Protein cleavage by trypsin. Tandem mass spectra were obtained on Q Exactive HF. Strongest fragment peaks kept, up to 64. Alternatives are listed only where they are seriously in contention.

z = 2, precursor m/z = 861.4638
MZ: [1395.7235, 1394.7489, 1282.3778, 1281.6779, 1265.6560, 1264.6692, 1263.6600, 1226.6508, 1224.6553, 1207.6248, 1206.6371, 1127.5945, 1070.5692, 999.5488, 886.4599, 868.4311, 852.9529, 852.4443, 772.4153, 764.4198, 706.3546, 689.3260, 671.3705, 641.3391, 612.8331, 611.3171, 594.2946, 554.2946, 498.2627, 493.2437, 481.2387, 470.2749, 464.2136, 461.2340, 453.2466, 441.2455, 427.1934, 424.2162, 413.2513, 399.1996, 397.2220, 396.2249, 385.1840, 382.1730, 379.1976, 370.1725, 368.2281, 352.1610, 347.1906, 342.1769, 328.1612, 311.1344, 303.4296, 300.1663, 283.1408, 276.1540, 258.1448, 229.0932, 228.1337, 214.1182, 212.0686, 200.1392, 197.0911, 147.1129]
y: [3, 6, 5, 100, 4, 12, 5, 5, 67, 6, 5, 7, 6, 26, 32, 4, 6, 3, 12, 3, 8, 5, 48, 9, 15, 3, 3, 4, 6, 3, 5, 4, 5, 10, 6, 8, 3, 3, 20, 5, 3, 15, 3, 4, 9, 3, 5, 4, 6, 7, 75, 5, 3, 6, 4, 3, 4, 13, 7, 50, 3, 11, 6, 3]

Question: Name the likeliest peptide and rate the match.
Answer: VNNIGPGAINTPINAEK
Estimated probability: 0.99
Other contenders: none found

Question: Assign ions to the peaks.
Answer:
| m/z | ion |
|---|---|
| 147.1129 | y1 |
| 197.0911 | b2-NH3 |
| 200.1392 | int. NI-CO |
| 214.1182 | b2 |
| 228.1337 | int. NI |
| 229.0932 | int. NN |
| 258.1448 | y2-H2O |
| 276.1540 | y2 |
| 283.1408 | int. GPGA |
| 300.1663 | a3 |
| 311.1344 | b3-NH3 |
| 328.1612 | b3 |
| 342.1769 | int. NNI |
| 347.1906 | y3 |
| 396.2249 | int. PINA |
| 399.1996 | int. NNIG |
| 413.2513 | a4 |
| 424.2162 | b4-NH3 |
| 441.2455 | b4 |
| 453.2466 | int. PGAIN |
| 461.2340 | y4 |
| 481.2387 | b5-NH3 |
| 498.2627 | b5 |
| 554.2946 | int. PGAINT |
| 612.8331 | y12^2 |
| 641.3391 | y13^2 |
| 671.3705 | y6 |
| 706.3546 | b8-NH3 |
| 772.4153 | y7 |
| 852.4443 | parent-H2O^2 |
| 852.9529 | parent-NH3^2 |
| 886.4599 | y8 |
| 999.5488 | y9 |
| 1070.5692 | y10 |
| 1127.5945 | y11 |
| 1206.6371 | y12-H2O |
| 1207.6248 | y12-NH3 |
| 1224.6553 | y12 |
| 1263.6600 | y13-H2O |
| 1264.6692 | y13-NH3 |
| 1281.6779 | y13 |
| 1394.7489 | y14 |

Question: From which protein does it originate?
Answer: Glucose-1-dehydrogenase (BATR1942_20675, A0ABM5M4J9), residues 183 to 199.

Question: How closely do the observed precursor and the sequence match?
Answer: Calculation gives m/z 861.4627, hence an error of +1.3 ppm.

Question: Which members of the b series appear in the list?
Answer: b2, b3, b4 and b5.

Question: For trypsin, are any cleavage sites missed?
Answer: The peptide contains none.